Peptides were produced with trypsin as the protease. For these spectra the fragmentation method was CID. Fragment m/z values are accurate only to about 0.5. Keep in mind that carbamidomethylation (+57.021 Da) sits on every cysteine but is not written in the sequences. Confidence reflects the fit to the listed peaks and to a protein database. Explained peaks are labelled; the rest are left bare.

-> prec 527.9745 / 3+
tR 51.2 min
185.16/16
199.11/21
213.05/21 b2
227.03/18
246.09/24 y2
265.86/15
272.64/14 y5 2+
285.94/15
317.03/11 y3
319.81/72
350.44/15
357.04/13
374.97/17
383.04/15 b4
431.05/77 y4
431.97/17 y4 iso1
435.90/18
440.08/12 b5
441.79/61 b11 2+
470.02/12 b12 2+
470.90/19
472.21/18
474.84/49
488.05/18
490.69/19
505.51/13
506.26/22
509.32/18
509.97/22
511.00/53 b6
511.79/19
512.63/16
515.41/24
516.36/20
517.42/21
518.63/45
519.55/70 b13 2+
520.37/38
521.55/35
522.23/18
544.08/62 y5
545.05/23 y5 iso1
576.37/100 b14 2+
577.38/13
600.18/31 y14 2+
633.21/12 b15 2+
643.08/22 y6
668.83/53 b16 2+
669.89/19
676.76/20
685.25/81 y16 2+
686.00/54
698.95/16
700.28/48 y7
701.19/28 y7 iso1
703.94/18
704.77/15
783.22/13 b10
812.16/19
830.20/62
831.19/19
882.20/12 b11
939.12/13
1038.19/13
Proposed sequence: IVVAGAGSAGVGVLNAAR
Estimated confidence: 0.99
Precursor mass error: +1.2 ppm
Intensity explained: 48%
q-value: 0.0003
Precursor neutral mass: 1580.902 Da
Residues the ladder does not order: I1-V2, V3-A4, G7-G10, A17-R18